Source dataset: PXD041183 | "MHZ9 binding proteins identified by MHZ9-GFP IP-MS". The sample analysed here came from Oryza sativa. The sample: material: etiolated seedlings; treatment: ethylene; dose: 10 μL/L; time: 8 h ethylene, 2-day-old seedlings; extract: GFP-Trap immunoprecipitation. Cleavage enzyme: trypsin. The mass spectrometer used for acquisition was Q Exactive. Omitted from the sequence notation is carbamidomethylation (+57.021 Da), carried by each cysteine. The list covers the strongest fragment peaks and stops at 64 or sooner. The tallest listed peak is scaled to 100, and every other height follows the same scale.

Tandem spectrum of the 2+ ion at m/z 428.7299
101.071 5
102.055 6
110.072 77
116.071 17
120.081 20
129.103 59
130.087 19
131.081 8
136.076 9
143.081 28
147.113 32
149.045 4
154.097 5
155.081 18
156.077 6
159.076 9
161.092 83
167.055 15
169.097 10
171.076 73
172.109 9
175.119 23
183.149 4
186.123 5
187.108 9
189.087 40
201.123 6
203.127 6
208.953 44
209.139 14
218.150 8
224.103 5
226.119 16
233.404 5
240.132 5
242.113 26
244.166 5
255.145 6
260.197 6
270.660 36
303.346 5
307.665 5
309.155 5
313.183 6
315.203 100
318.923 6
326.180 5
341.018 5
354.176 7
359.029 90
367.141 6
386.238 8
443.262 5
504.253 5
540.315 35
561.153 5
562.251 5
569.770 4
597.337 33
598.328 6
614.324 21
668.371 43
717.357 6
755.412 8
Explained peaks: 147.113 = y1 +K, 218.150 = y2 +A, 315.203 = y3 +P, 386.238 = y4 +A, 443.262 = y5 +G, 540.315 = y6 +P, 270.660 = y6++, 597.337 = y7 +G, 668.371 = y8 +A, 755.412 = y9 +S, 189.087 = b2 +TS, 129.103 = y1-H2O, 130.087 = y1-NH3, 201.123 = y2-NH3, 326.180 = y8-NH3++, 171.076 = b2-H2O, 242.113 = b3-H2O, 161.092 = a2, 131.081 = internal-SA-CO, 155.081 = internal-GP, 159.076 = internal-SA, 169.097 = internal-AP, 226.119 = internal-AGP
Sequence: TSAGPGAPAK
Match probability: 0.99
Theoretical neutral mass: 855.4450 Da
Matched intensity: 57%
Cleavages seen: 9 of 9
Precursor neutral mass: 855.445 Da